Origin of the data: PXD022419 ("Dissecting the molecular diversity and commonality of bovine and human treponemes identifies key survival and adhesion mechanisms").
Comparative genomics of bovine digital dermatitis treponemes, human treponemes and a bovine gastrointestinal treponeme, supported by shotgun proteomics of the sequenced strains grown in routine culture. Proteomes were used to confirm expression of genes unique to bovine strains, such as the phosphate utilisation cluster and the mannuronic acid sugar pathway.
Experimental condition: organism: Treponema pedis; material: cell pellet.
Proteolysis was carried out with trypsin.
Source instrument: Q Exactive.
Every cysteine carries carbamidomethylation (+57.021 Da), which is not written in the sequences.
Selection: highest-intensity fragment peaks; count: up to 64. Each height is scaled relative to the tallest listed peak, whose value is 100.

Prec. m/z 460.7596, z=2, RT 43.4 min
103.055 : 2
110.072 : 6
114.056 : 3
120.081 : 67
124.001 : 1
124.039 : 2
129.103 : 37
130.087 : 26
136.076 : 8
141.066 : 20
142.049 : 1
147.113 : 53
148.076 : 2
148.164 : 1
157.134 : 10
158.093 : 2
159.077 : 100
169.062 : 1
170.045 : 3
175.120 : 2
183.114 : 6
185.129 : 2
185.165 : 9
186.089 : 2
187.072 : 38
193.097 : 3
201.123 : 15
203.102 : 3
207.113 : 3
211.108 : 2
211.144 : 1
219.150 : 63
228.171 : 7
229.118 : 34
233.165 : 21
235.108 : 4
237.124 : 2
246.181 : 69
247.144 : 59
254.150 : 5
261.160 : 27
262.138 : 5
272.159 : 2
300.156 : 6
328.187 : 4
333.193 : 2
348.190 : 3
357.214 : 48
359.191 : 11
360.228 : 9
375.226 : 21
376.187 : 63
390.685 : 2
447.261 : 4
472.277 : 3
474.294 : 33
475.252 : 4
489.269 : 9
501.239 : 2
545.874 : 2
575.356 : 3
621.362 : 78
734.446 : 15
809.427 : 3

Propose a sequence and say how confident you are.
DAIFVEVK (confidence 99%)

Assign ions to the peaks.
imm(F) 120.081 | y1-H2O 129.103 | y1-NH3 130.087 | y1 147.113 | int(AI-CO) 157.134 | a2 159.077 | b2-H2O 169.062 | int(AI) 185.129 | b2 187.072 | int(VE-CO) 201.123 | int(VE-H2O) 211.108 | int(FV-CO) 219.150 | y2-H2O 228.171 | int(VE) 229.118 | int(IF-CO) 233.165 | y2 246.181 | int(FV) 247.144 | int(IF) 261.160 | a3 272.159 | b3 300.156 | int(VEV) 328.187 | y3-H2O 357.214 | int(IFV) 360.228 | y3 375.226 | int(FVE) 376.187 | y4 474.294 | int(FVEV) 475.252 | int(IFVE) 489.269 | y5 621.362 | y6 734.446